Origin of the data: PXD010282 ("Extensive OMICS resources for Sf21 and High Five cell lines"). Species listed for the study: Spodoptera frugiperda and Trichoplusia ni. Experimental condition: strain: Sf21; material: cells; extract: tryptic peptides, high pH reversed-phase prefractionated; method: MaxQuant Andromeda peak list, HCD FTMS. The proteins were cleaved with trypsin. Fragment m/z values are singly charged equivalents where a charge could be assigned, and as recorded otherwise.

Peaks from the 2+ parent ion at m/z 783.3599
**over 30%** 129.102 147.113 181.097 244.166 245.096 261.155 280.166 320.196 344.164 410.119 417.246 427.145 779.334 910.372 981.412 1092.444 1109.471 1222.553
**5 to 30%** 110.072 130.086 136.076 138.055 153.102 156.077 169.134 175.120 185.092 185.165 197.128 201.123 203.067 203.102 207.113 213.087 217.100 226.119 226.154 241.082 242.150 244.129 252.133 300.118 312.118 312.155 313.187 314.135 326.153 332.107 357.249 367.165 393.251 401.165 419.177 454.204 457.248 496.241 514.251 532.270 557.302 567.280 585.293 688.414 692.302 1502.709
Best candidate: M[Oxidation]PVIQAMSC[Carbamidomethyl]DGVNK
Reliability: confident
Other contenders: none close
Modifications: oxidation on M1 and carbamidomethylation on C9
Elemental formula: C63H108N18O22S3
Precursor mass error: +0.3 ppm
Intensity explained: 51%
Bond coverage: 11 of 13
Residues whose order the peaks leave open: M1-P2, G11-V12
Marked peaks: 129.102 [y1-H2O+], 130.086 [y1-NH3+], 147.113 [y1+], 181.097 [b2-CH4SO+], 217.100 [a2+], 244.129 [y2-NH3+], 245.096 [b2+], 261.155 [y2+], 280.166 [b3-CH4SO+], 313.187 [IQA internal], 326.153 [b3-H2O+], 344.164 [b3+], 393.251 [b4-CH4SO+], 417.246 [y4+], 457.248 [b4+], 532.270 [y5+], 692.302 [y6+], 779.334 [y7+], 910.372 [y8+], 981.412 [y9+], 1092.444 [y10-NH3+], 1109.471 [y10+], 1222.553 [y11+]